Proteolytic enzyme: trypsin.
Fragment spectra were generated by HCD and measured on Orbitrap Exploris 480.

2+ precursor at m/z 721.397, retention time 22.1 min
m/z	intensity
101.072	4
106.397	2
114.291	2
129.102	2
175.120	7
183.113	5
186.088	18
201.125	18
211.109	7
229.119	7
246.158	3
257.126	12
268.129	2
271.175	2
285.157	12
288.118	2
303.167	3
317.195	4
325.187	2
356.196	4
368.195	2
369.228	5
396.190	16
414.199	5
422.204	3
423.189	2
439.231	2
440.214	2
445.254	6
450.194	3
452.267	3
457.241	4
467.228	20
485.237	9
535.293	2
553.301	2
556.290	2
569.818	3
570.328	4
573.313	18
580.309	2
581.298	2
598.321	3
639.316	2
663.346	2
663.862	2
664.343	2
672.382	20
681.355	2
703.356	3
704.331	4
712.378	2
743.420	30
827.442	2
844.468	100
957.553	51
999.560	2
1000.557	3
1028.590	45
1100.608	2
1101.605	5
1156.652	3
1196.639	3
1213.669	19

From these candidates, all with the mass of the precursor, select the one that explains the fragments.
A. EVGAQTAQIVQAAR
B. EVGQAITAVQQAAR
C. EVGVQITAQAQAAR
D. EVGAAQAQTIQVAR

B
The b and y ions that match come to 10 for A, 17 for B, 8 for C and 6 for D.

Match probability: 99%
What each peak is:
m/z 101.07: immonium Q
m/z 175.12: y1
m/z 186.09: internal GQ
m/z 201.13: a2
m/z 211.11: b2-H2O
m/z 229.12: b2
m/z 246.16: y2
m/z 257.13: internal QQ
m/z 268.13: b3-H2O
m/z 285.16: internal VGQ
m/z 317.20: y3
m/z 356.20: internal VQQ
m/z 396.19: b4-H2O
m/z 414.20: b4
m/z 445.25: y4
m/z 457.24: a5
m/z 467.23: b5-H2O
m/z 485.24: b5
m/z 556.29: y5-NH3
m/z 569.82: y11-H2O²⁺
m/z 570.33: a6
m/z 573.31: y5
m/z 580.31: b6-H2O
m/z 581.30: b6-NH3
m/z 598.32: b6
m/z 672.38: y6
m/z 681.36: b7-H2O
m/z 743.42: y7
m/z 827.44: y8-NH3
m/z 844.47: y8
m/z 957.55: y9
m/z 1028.59: y10
m/z 1156.65: y11
m/z 1196.64: b12
m/z 1213.67: y12